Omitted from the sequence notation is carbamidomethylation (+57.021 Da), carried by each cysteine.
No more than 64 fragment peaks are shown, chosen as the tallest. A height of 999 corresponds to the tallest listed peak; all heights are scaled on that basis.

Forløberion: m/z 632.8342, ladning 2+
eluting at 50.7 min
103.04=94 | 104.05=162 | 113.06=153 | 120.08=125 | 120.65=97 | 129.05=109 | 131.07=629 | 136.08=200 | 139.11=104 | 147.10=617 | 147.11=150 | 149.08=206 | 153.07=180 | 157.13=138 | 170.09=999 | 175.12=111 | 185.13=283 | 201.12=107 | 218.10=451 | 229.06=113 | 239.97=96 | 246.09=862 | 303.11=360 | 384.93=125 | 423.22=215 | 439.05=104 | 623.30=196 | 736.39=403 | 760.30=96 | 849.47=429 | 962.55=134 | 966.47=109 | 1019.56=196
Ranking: {"NMGLLLAEFEK": "high, 99%"}
PTMs: none; Formula: C57H93N13O17S; Theoretical neutral mass: 1263.6533 Da; Precursor error: +0.4 ppm; Explained intensity: 50%; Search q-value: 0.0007; Protein match: ATP synthase (Os02g0131300, A3A2T4); Position in protein: 165-175; Organism: Oryza sativa
Annotation:
Imm-M 104.05
Imm-F 120.08
y1+ 147.11
internal-LA-CO 157.13
internal-LA 185.13
a2+ 218.10
b2-NH3+ 229.06
b2+ 246.09
b3+ 303.11
y3+ 423.22
y5+ 623.30
y6+ 736.39
y7+ 849.47
y8+ 962.55
y9+ 1019.56

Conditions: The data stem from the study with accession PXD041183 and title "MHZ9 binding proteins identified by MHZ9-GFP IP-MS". Species of origin: Oryza sativa. The sample: material: etiolated seedlings; treatment: ethylene; dose: 10 μL/L; time: 8 h ethylene, 2-day-old seedlings; extract: GFP-Trap immunoprecipitation. Digestion: trypsin. MS/MS acquired on Q Exactive.